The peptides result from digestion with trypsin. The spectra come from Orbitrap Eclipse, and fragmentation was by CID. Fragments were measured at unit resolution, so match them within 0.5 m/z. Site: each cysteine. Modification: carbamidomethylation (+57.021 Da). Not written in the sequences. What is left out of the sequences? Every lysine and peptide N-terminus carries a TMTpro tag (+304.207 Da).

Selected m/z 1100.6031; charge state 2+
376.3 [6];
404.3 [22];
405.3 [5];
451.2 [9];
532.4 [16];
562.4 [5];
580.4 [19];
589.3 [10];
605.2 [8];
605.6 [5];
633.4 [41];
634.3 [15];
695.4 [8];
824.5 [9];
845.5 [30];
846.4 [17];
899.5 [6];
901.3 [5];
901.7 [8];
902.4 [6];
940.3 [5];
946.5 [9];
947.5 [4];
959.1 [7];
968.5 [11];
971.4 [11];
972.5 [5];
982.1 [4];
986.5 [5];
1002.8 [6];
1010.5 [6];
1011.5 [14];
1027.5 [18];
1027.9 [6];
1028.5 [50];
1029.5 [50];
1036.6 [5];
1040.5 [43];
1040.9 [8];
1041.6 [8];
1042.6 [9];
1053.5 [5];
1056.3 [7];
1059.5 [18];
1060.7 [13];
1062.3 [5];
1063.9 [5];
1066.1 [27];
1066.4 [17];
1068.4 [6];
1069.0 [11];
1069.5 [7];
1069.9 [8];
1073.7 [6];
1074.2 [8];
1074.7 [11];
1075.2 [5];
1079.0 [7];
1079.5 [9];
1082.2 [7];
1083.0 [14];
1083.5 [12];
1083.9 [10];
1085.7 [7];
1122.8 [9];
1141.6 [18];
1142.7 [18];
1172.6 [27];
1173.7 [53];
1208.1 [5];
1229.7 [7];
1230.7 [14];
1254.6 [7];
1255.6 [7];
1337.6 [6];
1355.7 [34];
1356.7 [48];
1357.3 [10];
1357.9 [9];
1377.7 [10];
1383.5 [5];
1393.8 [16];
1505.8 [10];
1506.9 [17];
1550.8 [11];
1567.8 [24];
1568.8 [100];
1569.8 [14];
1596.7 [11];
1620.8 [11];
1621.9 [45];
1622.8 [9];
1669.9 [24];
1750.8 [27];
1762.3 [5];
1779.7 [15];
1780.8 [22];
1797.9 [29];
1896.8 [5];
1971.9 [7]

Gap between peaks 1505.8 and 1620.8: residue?
gap=115.0; residue=aspartate (D); residue mass=115.0

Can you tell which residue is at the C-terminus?
Lysine, i.e. K.

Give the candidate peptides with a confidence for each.
VQTPDTLIGFEDEK 99%

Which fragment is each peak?
1028.5 y_6+
633.4 b_3+
1355.7 y_9+
845.5 b_5+
1172.6 b_8+
1567.8 y_11+
404.3 b_1+
580.4 y_2+
1141.6 y_7+
1059.5 b_7+
846.4 b_5+ isotope
532.4 b_2+
634.3 b_3+ isotope
1011.5 y_6-NH3+
1060.7 b_7+ isotope
1550.8 y_11-NH3+
971.4 y_5+
1620.8 b_12+
1505.8 b_11+
451.2 y_1+
824.5 y_4+
946.5 b_6+
1042.6 b_7-NH3+
605.2 a_3+
695.4 y_3+
1254.6 y_8+
1229.7 b_9+
1255.6 y_8+ isotope
1337.6 y_9-H2O+
1010.5 y_6-H2O+
376.3 a_1+
972.5 y_5+ isotope
562.4 y_2-H2O+
405.3 b_1+ isotope
947.5 b_6+ isotope

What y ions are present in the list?
y1, y2, y3, y4, y5, y6, y7, y8, y9 and y11.